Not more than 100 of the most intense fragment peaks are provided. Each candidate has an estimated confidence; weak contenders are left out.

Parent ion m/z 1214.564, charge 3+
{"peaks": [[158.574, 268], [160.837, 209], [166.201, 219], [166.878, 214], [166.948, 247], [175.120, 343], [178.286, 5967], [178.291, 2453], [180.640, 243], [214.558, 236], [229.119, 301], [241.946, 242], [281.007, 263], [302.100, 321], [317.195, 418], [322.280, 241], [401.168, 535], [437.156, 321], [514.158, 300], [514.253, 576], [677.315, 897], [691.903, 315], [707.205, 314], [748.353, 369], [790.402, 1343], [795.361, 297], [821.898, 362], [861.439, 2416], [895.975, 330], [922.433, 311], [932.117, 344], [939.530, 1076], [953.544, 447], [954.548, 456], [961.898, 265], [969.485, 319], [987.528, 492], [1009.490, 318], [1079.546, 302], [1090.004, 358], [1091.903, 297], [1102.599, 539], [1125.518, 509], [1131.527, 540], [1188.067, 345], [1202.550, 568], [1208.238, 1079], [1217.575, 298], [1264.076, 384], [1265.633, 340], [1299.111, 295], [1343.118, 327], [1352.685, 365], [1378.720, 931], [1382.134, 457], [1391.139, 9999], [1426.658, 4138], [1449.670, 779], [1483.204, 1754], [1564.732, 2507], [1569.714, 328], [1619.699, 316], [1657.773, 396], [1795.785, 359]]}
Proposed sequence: LDEGVYLAPSAFEAGFMSVAHSMEDINNTIDAAR (90%)
Mods: none
Share of listed intensity explained: 56%
Backbone bonds with an ion: 13 of 33
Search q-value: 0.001
Protein match: Glutamate-1-semialdehyde 2,1-aminomutase (hemL, Q8X4V5)
Precursor neutral mass: 3640.670 Da
Residues the ladder does not order: L1-D2, E3-V5, P9-E13, G15-M17, S18-V19, A20-H21, S22-D25, I26-D31
Annotated peaks: 175.120 (y1+) | 317.195 (y3+) | 987.528 (y9+) | 1449.670 (y13+) | 1657.773 (y15+) | 922.433 (y17++) | 1090.004 (y20++) | 1125.518 (y21++) | 1391.139 (y26++) | 1426.658 (y27++) | 1483.204 (y28++) | 1564.732 (y29++) | 229.119 (b2+) | 514.253 (b5+) | 677.315 (b6+) | 790.402 (b7+) | 861.439 (b8+) | 1569.714 (y14-NH3+) | 1382.134 (y26-H2O++) | 1131.527 (b22-H2O++) | 302.100 (internal DEG) | 401.168 (internal DEGV)

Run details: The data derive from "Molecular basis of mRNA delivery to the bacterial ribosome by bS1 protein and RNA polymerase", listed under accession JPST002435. The sample was obtained from Escherichia coli. The proteins had been digested by trypsin. Tandem mass spectra were obtained on Orbitrap Fusion Lumos by means of HCD fragmentation.